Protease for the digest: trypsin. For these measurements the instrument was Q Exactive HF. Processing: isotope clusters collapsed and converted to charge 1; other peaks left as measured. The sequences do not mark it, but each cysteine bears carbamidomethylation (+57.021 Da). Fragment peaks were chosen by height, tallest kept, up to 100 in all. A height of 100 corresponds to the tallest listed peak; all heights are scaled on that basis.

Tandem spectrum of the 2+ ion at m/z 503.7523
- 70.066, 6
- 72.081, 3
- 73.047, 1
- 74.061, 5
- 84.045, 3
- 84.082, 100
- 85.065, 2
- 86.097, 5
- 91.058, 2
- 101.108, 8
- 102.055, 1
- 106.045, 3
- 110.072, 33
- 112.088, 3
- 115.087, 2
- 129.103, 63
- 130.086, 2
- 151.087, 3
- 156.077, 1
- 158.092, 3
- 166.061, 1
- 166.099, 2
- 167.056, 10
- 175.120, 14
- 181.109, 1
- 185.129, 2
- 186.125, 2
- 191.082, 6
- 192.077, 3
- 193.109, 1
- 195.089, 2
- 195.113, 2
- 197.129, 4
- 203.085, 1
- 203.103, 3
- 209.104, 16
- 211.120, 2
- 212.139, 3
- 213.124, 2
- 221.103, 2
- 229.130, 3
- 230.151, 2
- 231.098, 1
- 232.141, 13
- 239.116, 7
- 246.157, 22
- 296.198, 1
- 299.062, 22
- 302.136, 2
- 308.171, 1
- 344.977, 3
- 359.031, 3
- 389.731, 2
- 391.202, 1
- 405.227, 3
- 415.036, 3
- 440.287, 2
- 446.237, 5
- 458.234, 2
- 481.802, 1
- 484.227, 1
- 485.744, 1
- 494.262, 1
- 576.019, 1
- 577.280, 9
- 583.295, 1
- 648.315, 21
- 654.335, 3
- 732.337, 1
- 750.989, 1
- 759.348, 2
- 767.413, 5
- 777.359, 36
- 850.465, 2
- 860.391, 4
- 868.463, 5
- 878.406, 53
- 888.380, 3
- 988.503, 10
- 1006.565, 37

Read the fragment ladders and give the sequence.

In neutral form, the 2+ precursor at m/z 503.7523 has a mass of 1005.490 Da.

y series, read from the C-terminus, starting from water plus a proton (19.018):
y1 175.120: +156.102 = R
y2 246.157: +71.037 = A
y4 446.237: +200.080 = maybe A + E; order not shown
y5 577.280: +131.043 = M
y6 648.315: +71.035 = A
y7 777.359: +129.044 = E
y8 878.406: +101.047 = T
MH+ exceeds the last y ion by 128.09, corresponding to K

Partial sequence: KTEAM{200.080}AR.

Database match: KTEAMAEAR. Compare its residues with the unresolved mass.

- AE: calculated 200.080, observed 200.080
Calculated mass 1005.491 Da; observed 1005.490 Da.

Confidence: firm
Peak labels:
* 74.061 = imm(T)
* 84.045 = imm(E-H2O)
* 84.082 = imm(K-NH3)
* 101.108 = a1
* 102.055 = imm(E)
* 112.088 = imm(R-NH3)
* 158.092 = y1-NH3
* 175.120 = y1
* 212.139 = b2-H2O
* 213.124 = b2-NH3
* 229.130 = y2-NH3
* 230.151 = b2
* 246.157 = y2
* 302.136 = int(TEA)
* 446.237 = y4
* 577.280 = y5
* 648.315 = y6
* 759.348 = y7-H2O
* 777.359 = y7
* 860.391 = y8-H2O
* 878.406 = y8